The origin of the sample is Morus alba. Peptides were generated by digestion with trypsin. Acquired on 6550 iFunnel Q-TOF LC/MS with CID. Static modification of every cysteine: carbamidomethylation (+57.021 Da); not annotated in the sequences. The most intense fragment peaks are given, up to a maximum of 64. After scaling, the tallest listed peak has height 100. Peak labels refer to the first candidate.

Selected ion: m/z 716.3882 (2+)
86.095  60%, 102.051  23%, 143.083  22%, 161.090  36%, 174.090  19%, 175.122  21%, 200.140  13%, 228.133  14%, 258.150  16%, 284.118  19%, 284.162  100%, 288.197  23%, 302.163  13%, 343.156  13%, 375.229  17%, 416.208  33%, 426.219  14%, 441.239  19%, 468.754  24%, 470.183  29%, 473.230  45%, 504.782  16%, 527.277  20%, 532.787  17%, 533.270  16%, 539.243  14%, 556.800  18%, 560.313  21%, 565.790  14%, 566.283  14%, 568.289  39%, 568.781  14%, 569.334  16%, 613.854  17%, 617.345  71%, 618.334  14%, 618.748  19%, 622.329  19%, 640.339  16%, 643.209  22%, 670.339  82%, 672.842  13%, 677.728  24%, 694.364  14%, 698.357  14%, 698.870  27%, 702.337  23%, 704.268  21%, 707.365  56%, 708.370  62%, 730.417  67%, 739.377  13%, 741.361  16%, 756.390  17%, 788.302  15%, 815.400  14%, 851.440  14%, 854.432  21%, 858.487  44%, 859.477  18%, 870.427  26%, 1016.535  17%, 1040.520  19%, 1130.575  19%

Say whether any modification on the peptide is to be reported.
Negative.

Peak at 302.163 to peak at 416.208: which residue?
A difference of 114.045 is observed; it matches asparagine (N), residue mass 114.043.

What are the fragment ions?
175.122 y1+ +R | 288.197 y2+ +I | 375.229 y3+ +S | 560.313 y5+ +GQ | 617.345 y6+ +G | 730.417 y7+ +L | 858.487 y8+ +Q | 1016.535 y10+ +GT | 1130.575 y11+ +N | 565.790 y11++ | 622.329 y12++ +L | 302.163 b3+ +STL | 416.208 b4+ +N | 473.230 b5+ +G | 702.337 b7+ +TQ | 556.800 y11-H2O++ | 284.162 b3-H2O+ | 854.432 b9-H2O+ | 1040.520 b11-NH3+ | 161.090 a2+ | 707.365 precursor-H2O++ | 228.133 LN internal | 86.095 imm. L/I

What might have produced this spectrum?
#1 STLNGTQLGGQSIR	very likely, 90%

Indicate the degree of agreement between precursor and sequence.
That is an error of +9.8 ppm, since the calculated m/z is 716.3812.

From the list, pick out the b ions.
b3, b4, b5 and b7.